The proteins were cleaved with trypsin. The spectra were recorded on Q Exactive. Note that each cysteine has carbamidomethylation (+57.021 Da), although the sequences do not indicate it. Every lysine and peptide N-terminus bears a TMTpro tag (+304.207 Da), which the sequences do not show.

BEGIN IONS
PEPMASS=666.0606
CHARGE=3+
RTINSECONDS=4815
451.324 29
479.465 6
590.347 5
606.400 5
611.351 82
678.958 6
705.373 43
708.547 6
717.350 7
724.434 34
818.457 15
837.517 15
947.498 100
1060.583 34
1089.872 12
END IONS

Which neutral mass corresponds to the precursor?
Subtract 1.00728 from the m/z and multiply the result by 3: 1995.160 Da.

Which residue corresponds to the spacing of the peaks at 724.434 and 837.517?
The two peaks differ by 113.083; this matches leucine or isoleucine (L/I), residue mass 113.084.

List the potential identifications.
{"GDLDLELVLLCK": "high"}

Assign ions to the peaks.
451.32 → y1
611.35 → y2
724.43 → y3
837.52 → y4
590.35 → b3
705.37 → b4
818.46 → b5
947.50 → b6
1060.58 → b7

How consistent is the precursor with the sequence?
The calculated value is m/z 666.0597, and the resulting error is +1.4 ppm.